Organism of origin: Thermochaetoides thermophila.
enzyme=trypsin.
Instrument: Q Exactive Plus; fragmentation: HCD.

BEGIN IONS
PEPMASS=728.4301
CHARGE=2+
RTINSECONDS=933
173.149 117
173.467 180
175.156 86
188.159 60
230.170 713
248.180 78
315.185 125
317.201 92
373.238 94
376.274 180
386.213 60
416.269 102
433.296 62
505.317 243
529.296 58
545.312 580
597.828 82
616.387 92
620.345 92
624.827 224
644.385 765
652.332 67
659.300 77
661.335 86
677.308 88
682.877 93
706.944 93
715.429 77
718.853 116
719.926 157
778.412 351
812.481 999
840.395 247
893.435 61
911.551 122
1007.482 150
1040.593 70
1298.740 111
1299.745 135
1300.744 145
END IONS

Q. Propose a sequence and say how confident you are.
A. [TMT6plex]-SVEVPAPNGK[TMT6plex]
Conf.: very high, 99%
Competing matches: -

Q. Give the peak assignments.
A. 230.170 [cleaved tag]; 317.201 [b1]; 376.274 [y1]; 416.269 [b2]; 433.296 [y2]; 545.312 [b3]; 616.387 [a4]; 644.385 [b4]; 715.429 [y5]; 911.551 [y7]; 1040.593 [y8]

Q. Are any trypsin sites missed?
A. There are none.

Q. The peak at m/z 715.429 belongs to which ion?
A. Peak at m/z 715.429, assigned y5: the last 5 residues (APNGK), charge 1+.

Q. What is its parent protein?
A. Trehalase (CTHT_0056580, G0SCB0, Chaetomium thermophilum), residues 268 to 277.

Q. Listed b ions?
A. b1, b2, b3 and b4.